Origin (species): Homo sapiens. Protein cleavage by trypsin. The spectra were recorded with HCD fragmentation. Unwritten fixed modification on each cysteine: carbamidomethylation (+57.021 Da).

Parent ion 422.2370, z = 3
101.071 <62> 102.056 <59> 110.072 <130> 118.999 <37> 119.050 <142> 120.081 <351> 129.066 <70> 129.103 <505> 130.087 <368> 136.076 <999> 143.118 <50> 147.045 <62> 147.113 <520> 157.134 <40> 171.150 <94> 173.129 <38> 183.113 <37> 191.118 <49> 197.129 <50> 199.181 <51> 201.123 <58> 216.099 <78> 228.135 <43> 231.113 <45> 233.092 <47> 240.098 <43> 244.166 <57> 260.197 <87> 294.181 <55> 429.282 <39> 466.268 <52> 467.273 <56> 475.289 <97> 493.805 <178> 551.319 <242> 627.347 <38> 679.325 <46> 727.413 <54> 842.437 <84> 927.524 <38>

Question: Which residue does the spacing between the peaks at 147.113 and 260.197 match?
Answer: The two peaks differ by 113.084; this matches leucine or isoleucine (L/I), residue mass 113.084.

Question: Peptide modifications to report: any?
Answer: Modifications to report: none.

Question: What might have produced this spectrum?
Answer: YDERLISQIK (99%)

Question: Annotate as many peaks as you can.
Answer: Q immonium at 101.071, E immonium at 102.056, y1-H2O+ at 129.103, y1-NH3+ at 130.087, Y immonium at 136.076, y1+ at 147.113, internal IS-CO at 173.129, internal IS-H2O at 183.113, internal IS at 201.123, internal SQ at 216.099, y2+ at 260.197, y7++ at 429.282, y4+ at 475.289, y8++ at 493.805, y9++ at 551.319

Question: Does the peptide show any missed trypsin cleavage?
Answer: 1; cleavage was missed after R4.